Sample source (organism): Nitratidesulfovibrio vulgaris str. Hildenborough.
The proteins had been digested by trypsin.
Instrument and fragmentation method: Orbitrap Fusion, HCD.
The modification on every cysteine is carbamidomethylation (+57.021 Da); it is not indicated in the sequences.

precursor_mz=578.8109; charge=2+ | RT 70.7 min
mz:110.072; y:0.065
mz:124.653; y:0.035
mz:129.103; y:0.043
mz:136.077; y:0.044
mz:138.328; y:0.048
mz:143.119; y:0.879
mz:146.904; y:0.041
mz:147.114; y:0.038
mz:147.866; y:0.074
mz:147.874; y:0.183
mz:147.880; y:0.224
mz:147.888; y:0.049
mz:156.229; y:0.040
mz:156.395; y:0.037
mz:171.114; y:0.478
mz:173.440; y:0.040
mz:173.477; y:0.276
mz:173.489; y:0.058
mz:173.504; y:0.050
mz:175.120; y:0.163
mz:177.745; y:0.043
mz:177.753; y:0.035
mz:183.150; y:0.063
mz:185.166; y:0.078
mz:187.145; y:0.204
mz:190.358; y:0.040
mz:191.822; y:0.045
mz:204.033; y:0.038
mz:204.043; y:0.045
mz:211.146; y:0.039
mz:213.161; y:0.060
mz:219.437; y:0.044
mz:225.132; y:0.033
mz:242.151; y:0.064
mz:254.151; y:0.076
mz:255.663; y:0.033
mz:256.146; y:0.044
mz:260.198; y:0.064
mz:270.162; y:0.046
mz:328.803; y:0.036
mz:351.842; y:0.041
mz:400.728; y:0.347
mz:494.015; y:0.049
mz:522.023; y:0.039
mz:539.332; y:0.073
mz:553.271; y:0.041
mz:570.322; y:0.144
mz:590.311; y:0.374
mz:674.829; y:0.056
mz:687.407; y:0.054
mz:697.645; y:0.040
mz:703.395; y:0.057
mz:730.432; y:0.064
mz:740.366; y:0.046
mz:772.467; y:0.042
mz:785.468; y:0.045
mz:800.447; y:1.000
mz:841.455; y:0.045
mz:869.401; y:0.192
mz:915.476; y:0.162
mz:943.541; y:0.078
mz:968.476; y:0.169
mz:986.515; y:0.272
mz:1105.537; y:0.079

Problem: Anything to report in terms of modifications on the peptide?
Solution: No, none to report.

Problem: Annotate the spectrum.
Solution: {"175.12": "y1", "590.31": "y6", "703.40": "y7", "800.45": "y8", "400.73": "y8^2+", "915.48": "y9", "986.52": "y10", "171.11": "b2", "242.15": "b3", "143.12": "a2", "183.15": "PL-28 internal", "211.15": "PL internal"}

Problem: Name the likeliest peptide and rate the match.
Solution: GIADPLGMAGVR
Confidence: 0.99
Looks chimeric with: GITIATAHVEYETATR, charge 3, m/z 578.30; its peaks: y6 740.37, y7 869.40, y8 968.48, y9 1105.54